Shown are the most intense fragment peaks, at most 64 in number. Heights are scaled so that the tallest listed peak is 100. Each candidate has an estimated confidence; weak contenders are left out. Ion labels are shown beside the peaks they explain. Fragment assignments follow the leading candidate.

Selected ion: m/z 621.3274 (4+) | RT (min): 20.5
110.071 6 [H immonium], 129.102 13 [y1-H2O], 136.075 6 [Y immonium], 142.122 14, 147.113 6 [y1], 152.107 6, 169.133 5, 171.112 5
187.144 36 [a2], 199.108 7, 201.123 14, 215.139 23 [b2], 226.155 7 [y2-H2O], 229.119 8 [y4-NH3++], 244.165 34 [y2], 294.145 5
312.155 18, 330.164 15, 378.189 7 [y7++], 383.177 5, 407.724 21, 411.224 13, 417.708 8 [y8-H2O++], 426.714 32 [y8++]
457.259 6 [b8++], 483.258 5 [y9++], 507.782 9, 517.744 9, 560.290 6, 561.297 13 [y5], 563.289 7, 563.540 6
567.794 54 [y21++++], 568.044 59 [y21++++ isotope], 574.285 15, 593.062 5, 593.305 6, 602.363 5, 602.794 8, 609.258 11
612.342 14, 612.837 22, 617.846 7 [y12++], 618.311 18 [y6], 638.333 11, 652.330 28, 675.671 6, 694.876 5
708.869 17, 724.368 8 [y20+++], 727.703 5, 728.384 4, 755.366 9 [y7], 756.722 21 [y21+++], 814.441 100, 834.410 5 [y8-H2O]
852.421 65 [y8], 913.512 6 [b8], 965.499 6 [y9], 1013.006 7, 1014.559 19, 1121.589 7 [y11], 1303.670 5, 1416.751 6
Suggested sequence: LTPTEKDKDGYLGVIPHGSTEPK (confidence 0.99)
Modified residues: none | Elemental formula: C110H176N28O37 | Calculated mass: 2481.2751 Da | Error: +2.2 ppm | Bonds covered: 12 of 22 | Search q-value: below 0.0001 | Protein match: Putative ATP/GTP-binding protein (Amuc_0066, B2ULC2) | Protein positions: 64-86

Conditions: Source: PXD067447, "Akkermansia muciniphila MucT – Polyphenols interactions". The origin of the sample is Akkermansia muciniphila ATCC BAA-835. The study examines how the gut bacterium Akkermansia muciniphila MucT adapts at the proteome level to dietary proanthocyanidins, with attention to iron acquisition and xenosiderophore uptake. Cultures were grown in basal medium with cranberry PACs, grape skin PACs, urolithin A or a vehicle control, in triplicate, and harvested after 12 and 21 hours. The sample: strain: MucT (ATCC BAA-835); material: cells; medium: basal medium; treatment: vehicle control; time: 12 h. The proteins underwent trypsin digestion. The fragmentation method was HCD, and the measurements were made on Orbitrap Exploris 480.